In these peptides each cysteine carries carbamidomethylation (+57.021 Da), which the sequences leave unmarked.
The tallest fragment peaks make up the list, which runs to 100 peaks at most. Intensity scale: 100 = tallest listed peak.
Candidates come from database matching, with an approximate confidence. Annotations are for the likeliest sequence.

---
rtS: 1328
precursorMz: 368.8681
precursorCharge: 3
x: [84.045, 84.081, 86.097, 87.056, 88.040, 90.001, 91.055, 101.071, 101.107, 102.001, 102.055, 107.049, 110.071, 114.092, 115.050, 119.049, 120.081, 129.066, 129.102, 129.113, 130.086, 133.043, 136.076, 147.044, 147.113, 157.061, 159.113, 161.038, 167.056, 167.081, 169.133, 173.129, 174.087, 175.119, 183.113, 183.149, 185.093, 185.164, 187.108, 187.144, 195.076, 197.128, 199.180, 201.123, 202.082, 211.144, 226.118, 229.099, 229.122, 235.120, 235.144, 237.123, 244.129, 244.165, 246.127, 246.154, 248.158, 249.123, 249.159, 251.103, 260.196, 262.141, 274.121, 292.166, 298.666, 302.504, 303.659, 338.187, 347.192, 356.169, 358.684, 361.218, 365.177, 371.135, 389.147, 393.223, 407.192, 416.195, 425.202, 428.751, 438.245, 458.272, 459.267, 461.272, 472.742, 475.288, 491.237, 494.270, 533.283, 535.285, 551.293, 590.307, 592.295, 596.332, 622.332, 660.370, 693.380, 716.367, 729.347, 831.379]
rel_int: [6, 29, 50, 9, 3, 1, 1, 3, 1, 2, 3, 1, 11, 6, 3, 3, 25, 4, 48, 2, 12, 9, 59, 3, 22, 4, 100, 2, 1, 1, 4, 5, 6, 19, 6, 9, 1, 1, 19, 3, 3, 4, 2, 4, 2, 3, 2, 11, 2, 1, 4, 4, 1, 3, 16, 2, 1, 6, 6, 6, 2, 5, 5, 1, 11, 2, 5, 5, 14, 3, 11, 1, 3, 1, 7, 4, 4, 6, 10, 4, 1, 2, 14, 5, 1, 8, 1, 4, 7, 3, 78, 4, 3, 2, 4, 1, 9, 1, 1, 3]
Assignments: y1 (175.119); y4 (459.267); y5 (596.332); y5^2 (298.666); y6 (693.380); y6^2 (347.192); b2 (202.082); a1 (87.056); a2 (174.087); immonium L/I (86.097); immonium H (110.071); immonium R (129.113)
First choice: NSPLPHGNLR (99%)
PTMs: none; Mass error: -1.0 ppm; Share of listed intensity explained: 17%; Cleavages seen: 5 of 9; Neutral mass: 1103.582 Da; Residues the ladder does not order: N1-S2, P3-L4, G7-L9

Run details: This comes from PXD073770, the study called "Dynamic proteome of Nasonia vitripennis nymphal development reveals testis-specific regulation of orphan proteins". Organism of origin: Nasonia vitripennis. Digestion of the proteins employed trypsin. MS instrument: Q Exactive HF.